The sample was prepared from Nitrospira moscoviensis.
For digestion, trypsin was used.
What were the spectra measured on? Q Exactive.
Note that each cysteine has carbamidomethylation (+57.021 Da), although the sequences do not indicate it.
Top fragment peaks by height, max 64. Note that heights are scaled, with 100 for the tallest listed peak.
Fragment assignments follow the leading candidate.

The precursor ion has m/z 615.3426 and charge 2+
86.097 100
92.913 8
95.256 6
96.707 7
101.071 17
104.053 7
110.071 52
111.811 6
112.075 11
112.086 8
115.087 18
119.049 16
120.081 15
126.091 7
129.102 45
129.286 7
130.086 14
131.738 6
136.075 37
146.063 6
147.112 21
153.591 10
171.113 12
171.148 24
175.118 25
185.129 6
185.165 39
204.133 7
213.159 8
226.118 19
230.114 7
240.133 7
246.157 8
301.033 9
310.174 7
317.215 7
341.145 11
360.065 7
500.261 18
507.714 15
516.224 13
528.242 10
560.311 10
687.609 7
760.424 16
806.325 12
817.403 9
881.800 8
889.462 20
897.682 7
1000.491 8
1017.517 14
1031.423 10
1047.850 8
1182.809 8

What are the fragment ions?
y1 +R 175.118
y2 +A 246.157
y5 +SNI 560.311
y7 +SL 760.424
y8 +E 889.462
y9 +Q 1017.517
b2 +IV 213.159
y9-NH3 1000.491
y9-H2O++ 500.261
a2 185.165
immonium L/I 86.097
immonium Q 101.071
immonium R-NH3 112.086

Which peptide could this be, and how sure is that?
IVQESLSNIAR (near certain)

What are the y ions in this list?
y1, y2, y5, y7, y8 and y9.